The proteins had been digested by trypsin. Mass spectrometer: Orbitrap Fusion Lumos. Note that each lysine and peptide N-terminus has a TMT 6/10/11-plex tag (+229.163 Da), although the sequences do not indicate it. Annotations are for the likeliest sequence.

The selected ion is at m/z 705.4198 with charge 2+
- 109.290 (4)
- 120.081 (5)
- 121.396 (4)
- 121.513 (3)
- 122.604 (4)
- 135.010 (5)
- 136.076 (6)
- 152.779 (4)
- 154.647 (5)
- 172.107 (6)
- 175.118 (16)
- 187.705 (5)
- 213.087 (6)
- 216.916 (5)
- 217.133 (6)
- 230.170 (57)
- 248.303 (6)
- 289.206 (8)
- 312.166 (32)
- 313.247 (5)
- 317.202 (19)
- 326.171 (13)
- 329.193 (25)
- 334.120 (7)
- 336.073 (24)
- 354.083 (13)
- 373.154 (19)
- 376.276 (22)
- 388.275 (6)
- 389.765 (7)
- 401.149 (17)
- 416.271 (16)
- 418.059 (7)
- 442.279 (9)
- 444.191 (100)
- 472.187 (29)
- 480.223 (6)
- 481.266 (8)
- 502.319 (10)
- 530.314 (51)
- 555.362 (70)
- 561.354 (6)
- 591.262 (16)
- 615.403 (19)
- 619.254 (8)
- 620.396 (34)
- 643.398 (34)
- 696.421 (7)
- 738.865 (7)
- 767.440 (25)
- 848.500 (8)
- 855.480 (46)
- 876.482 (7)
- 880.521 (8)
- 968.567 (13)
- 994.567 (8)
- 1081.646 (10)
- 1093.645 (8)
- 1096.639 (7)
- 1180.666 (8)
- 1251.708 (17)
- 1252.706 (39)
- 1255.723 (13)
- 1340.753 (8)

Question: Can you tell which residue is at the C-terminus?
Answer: Arginine, written R.

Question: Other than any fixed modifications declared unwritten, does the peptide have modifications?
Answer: The answer is no.

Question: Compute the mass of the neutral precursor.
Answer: The m/z less the proton mass (1.00728), all multiplied by 2, is 1408.825 Da.

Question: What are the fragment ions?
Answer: 175.118 is y1+ +R, 329.193 is y3+ +PG, 442.279 is y4+ +L, 555.362 is y5+ +L, 767.440 is y7+ +PD, 880.521 is y8+ +I, 994.567 is y9+ +N, 1093.645 is y10+ +V, 317.202 is b1+ +S, 416.271 is b2+ +V, 530.314 is b3+ +N, 643.398 is b4+ +I, 855.480 is b6+ +PD, 968.567 is b7+ +L, 1081.646 is b8+ +L, 312.166 is y3-NH3+, 289.206 is a1+, 388.275 is a2+, 502.319 is a3+, 615.403 is a4+, 696.421 is prec-H2O++, 213.087 is internal-PD, 326.171 is internal-IPD, 230.170 is intact tag

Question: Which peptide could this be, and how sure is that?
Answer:
1. SVNIPDLLPGR: 99%

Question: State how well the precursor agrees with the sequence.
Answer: Since the calculated m/z is 705.4193, the error works out to +0.7 ppm.

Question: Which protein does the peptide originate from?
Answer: Fibronectin (FN1, Q28275), residues 738 to 748.

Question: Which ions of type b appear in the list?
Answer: b1, b2, b3, b4, b6, b7 and b8.